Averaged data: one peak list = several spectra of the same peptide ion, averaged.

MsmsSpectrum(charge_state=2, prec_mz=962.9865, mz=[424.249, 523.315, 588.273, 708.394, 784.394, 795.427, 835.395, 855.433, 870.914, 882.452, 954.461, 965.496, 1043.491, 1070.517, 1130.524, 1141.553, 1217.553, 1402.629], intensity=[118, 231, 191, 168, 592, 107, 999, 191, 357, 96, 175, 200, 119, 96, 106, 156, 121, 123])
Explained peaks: {"588.273": "y5", "784.394": "y7", "855.433": "y8", "1043.491": "y10", "1130.524": "y11", "1217.553": "y12", "1402.629": "y14", "835.395": "y17^2", "870.914": "y18^2", "424.249": "b5", "523.315": "b6", "708.394": "b8", "795.427": "b9", "882.452": "b10", "1070.517": "b12", "1141.553": "b13", "954.461": "precursor-17^2"}
Proposed peptide: AIAPAVGQSSGMAPVANNNR (99%)
Chemical formula: C79H133N27O27S
Calculated monoisotopic mass: 1923.9585 Da
Matched intensity: 95%
Stretches of unproven order: A1-I2, P4-A5, G7-Q8, G11-M12, P14-V15, A16-R20

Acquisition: Sample organism: Zea mays. Fragmented by CID.